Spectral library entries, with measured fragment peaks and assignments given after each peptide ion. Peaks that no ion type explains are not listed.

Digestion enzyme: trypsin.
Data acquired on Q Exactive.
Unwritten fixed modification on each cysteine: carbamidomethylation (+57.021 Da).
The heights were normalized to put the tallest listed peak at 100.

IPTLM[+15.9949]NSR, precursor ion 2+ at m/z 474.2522
158.093: 4 y1-NH3
171.113: 36 internal PT-CO
175.120: 19 y1
181.097: 13 internal PT-H2O
183.150: 17 a2
187.145: 9 internal TL-CO
197.129: 3 internal TL-H2O
199.108: 30 internal PT
211.144: 15 b2
215.139: 3 internal TL
245.126: 2 y2-NH3
262.152: 2 y2
294.183: 8 b3-H2O
312.192: 9 b3
359.167: 3 y3-NH3
376.195: 17 y3
385.712: 28 y7-CH4SO²⁺
408.706: 6 y7-H2O²⁺
417.711: 100 y7²⁺
459.232: 27 y4-CH4SO
523.230: 37 y4
572.316: 53 b5
636.315: 56 y5
673.364: 73 y6-CH4SO
719.353: 7 y6-H2O
737.363: 85 y6
770.418: 50 y7-CH4SO
834.415: 44 y7
Probability correct: 99%

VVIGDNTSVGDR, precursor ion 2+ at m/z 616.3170
171.150: 81 a2
175.119: 25 y1
199.145: 50 b2
286.142: 7 internal IGD
347.165: 7 y3
533.269: 17 y5
634.318: 7 y6
748.365: 36 y7
863.386: 17 y8
920.409: 100 y9
1033.487: 69 y10
Probability correct: 99%

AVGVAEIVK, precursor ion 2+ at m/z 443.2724
72.081: 72 imm(V)
84.045: 7 imm(E-H2O)
84.081: 13 imm(K-NH3)
86.097: 91 imm(L/I)
102.055: 3 imm(E)
129.102: 23 y1-H2O
130.086: 8 y1-NH3
143.117: 100 a2
147.112: 16 y1
157.096: 3 internal VG
171.112: 33 b2
201.086: 2 internal AE
215.138: 5 internal EI-CO
228.133: 6 b3
243.133: 2 internal EI
246.180: 3 y2
314.171: 2 internal AEI
357.175: 8 internal GVAE
359.266: 3 y3
413.237: 2 internal VAEI
559.345: 9 y5
658.405: 2 y6
715.432: 37 y7
Probability correct: 98%

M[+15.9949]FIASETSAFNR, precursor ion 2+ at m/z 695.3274
159.077: 2 internal AS
175.120: 11 y1
231.113: 9 b2-CH4SO
267.117: 70 a2
272.134: 2 y2-NH3
289.162: 2 y2
295.112: 56 b2
344.198: 22 b3-CH4SO
380.201: 3 a3
390.186: 4 b3-H2O
408.197: 61 b3
415.236: 3 b4-CH4SO
436.232: 3 y3
479.234: 4 b4
594.296: 13 y5
824.385: 13 y7
911.424: 50 y8
964.452: 7 y9-H2O
982.462: 100 y9
1095.546: 44 y10
1242.617: 4 y11
Probability correct: 99%